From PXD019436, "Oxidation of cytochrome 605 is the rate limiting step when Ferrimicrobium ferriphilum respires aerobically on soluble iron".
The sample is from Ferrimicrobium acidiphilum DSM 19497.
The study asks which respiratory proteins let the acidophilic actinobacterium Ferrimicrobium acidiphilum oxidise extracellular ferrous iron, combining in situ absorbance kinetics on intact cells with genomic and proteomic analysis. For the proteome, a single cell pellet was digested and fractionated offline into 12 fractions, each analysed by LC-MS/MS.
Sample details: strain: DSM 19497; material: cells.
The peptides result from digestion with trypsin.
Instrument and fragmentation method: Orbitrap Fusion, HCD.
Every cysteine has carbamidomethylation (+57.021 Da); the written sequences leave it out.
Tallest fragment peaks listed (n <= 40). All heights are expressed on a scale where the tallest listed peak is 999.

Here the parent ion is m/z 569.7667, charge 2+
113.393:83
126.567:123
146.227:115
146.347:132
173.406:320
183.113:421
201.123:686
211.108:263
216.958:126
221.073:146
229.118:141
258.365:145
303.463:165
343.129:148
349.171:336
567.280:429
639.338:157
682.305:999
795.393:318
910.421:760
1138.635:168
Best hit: Q[Deamidated]VDLDAFSN[Deamidated]K
Confidence: very high, 98%
Formula: C49H75N11O20; Error: -0.1 ppm; Explained intensity: 64%; Bonds covered: 5 of 9; From protein: Uncharacterized protein (FEAC_18280, A0A0D8FTL5); Organism: Ferrimicrobium acidiphilum; Precursor neutral mass: 1137.519 Da
Peaks accounted for: a(2) at 201.123, b(2)-18 at 211.108, b(2) at 229.118, y(3) at 349.171, y(5) at 567.280, y(6) at 682.305, y(7) at 795.393, y(8) at 910.421